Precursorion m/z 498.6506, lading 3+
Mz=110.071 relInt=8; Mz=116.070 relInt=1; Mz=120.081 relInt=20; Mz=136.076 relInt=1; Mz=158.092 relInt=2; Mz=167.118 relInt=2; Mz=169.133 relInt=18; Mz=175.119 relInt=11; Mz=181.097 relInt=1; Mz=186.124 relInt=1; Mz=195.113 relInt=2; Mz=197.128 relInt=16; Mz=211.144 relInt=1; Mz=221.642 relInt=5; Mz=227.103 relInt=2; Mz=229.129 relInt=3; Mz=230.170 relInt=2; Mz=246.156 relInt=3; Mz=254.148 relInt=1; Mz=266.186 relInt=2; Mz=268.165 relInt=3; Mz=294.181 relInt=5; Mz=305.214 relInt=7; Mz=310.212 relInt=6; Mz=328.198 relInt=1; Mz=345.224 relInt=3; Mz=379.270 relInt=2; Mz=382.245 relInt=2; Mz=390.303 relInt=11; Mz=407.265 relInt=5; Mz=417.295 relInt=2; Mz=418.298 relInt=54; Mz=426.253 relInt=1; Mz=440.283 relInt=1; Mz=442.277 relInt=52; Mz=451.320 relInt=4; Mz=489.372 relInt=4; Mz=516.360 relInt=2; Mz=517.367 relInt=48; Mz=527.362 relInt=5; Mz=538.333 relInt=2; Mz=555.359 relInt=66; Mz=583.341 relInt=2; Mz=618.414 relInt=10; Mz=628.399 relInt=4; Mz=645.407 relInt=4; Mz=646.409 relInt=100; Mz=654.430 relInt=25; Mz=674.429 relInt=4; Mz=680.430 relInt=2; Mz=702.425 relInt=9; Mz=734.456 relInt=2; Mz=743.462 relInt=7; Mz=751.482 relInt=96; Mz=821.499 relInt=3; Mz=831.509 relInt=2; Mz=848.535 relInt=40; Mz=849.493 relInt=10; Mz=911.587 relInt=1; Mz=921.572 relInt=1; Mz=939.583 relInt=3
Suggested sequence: [TMTpro]-LVEPPVLPVAR [0.99]
Modifications: a TMTpro tag on the N-terminus | Monoisotopic mass: 1492.9302 Da | Precursor mass error: -0.1 ppm | Intensity explained: 88% | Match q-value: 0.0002 | Protein match: RCG59981 (Elfn2, A6HSL8) | Position in protein: 459-469 | Observed mass: 1492.930 Da | Stretches of unproven order: none
Labelled peaks:
Mz=110.071 relInt=8 label=?; Mz=116.070 relInt=1 label=?; Mz=120.081 relInt=20 label=?; Mz=136.076 relInt=1 label=?; Mz=158.092 relInt=2 label=y1-NH3; Mz=167.118 relInt=2 label=internal PP-CO; Mz=169.133 relInt=18 label=internal PV-CO; Mz=175.119 relInt=11 label=y1; Mz=181.097 relInt=1 label=?; Mz=186.124 relInt=1 label=?; Mz=195.113 relInt=2 label=internal PP; Mz=197.128 relInt=16 label=internal PV; Mz=211.144 relInt=1 label=internal LP; Mz=221.642 relInt=5 label=y4++; Mz=227.103 relInt=2 label=internal EP; Mz=229.129 relInt=3 label=y2-NH3; Mz=230.170 relInt=2 label=?; Mz=246.156 relInt=3 label=y2; Mz=254.148 relInt=1 label=?; Mz=266.186 relInt=2 label=?; Mz=268.165 relInt=3 label=internal PVA; Mz=294.181 relInt=5 label=internal PPV; Mz=305.214 relInt=7 label=tag ion; Mz=310.212 relInt=6 label=internal PVL; Mz=328.198 relInt=1 label=y3-NH3; Mz=345.224 relInt=3 label=y3; Mz=379.270 relInt=2 label=?; Mz=382.245 relInt=2 label=?; Mz=390.303 relInt=11 label=a1; Mz=407.265 relInt=5 label=internal PPVL; Mz=417.295 relInt=2 label=?; Mz=418.298 relInt=54 label=b1; Mz=426.253 relInt=1 label=?; Mz=440.283 relInt=1 label=?; Mz=442.277 relInt=52 label=y4; Mz=451.320 relInt=4 label=?; Mz=489.372 relInt=4 label=a2; Mz=516.360 relInt=2 label=?; Mz=517.367 relInt=48 label=b2; Mz=527.362 relInt=5 label=?; Mz=538.333 relInt=2 label=y5-NH3; Mz=555.359 relInt=66 label=y5; Mz=583.341 relInt=2 label=?; Mz=618.414 relInt=10 label=a3; Mz=628.399 relInt=4 label=b3-H2O; Mz=645.407 relInt=4 label=?; Mz=646.409 relInt=100 label=b3; Mz=654.430 relInt=25 label=y6; Mz=674.429 relInt=4 label=?; Mz=680.430 relInt=2 label=?; Mz=702.425 relInt=9 label=?; Mz=734.456 relInt=2 label=y7-NH3; Mz=743.462 relInt=7 label=b4; Mz=751.482 relInt=96 label=y7; Mz=821.499 relInt=3 label=?; Mz=831.509 relInt=2 label=y8-NH3; Mz=848.535 relInt=40 label=y8; Mz=849.493 relInt=10 label=?; Mz=911.587 relInt=1 label=a6; Mz=921.572 relInt=1 label=b6-H2O; Mz=939.583 relInt=3 label=b6

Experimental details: Sampled organism(s): Rattus norvegicus. Conditions of this sample: material: hippocampus; time: young adult (8 weeks old at start); tmt mix: ethanol gavage and water gavage rats; fraction: 10. Protease for the digest: trypsin. What were the spectra measured on? Q Exactive HF.